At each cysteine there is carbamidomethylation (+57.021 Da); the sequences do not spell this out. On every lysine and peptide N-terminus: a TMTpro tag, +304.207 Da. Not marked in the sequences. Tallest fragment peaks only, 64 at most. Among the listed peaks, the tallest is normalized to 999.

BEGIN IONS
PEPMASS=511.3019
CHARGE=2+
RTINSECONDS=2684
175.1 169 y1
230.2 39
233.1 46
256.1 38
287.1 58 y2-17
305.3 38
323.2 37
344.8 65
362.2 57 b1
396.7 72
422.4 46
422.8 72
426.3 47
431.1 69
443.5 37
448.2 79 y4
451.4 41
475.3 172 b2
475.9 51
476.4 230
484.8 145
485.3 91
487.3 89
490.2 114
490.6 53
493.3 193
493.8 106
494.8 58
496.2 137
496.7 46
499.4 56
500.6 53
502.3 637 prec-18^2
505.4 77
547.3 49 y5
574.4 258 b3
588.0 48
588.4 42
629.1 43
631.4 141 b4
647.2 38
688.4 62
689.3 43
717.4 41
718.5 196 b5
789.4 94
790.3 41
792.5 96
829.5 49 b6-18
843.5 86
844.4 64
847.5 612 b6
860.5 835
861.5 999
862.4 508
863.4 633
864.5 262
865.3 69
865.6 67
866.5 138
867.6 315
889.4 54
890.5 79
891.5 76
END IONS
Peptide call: GLVGSER
Estimated probability: 0.98
Next best: -
Modified residues: only the fixed ones
Molecular formula: C37[13C]7H77N11[15N]2O14
Calculated mass: 1020.5888 Da
Intensity explained: 26%
Organism: Streptomyces formicae

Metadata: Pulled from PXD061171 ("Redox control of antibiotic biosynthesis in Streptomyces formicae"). organism=Streptomyces formicae. Recorded for this sample: material: whole-cell biomass; medium: SFM agar; time: 5 days growth. Cleaved with trypsin. These are CID spectra acquired on Orbitrap Eclipse. Fragments were measured at unit resolution, so match them within 0.5 m/z.